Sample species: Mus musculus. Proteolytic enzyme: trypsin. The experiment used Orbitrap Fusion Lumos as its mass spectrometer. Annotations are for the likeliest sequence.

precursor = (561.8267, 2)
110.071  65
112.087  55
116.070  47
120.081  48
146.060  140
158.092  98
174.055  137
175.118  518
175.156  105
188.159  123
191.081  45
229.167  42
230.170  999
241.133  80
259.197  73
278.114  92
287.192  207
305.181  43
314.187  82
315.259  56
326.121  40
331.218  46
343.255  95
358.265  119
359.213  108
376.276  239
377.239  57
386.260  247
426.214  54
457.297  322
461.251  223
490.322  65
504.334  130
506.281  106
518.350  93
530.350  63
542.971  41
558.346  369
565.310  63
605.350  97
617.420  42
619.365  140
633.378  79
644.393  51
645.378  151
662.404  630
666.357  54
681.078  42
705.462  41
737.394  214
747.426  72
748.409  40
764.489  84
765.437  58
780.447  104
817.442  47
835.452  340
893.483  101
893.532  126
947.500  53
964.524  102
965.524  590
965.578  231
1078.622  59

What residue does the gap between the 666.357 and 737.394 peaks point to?
Here the gap is 71.037, a match for alanine (A) with its residue mass of 71.037.

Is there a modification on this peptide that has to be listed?
The answer is yes: a TMT 6/10/11-plex tag on the N-terminus and oxidation to kynurenine on W6.

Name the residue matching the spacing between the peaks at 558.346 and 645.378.
It works out to 87.032, which fits serine (S) (residue mass 87.032).

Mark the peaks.
tag ion	230.170
y1	175.118
b4	558.346
b6	835.452
b3	457.297
b2	386.260
y3-NH3	461.251
y6	737.394
b1	287.192
b5	645.378
a2	358.265
y1-NH3	158.092
a1	259.197
y4	565.310
a4	530.350
immonium R-NH3	112.087
y5	666.357
b6-H2O	817.442

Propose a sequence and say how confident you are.
  [+229.1629]-GVATSW[+3.9949]LR | high, 90%

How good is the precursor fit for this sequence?
-0.7 ppm, based on a calculated m/z of 561.8271.

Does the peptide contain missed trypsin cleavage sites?
There are none.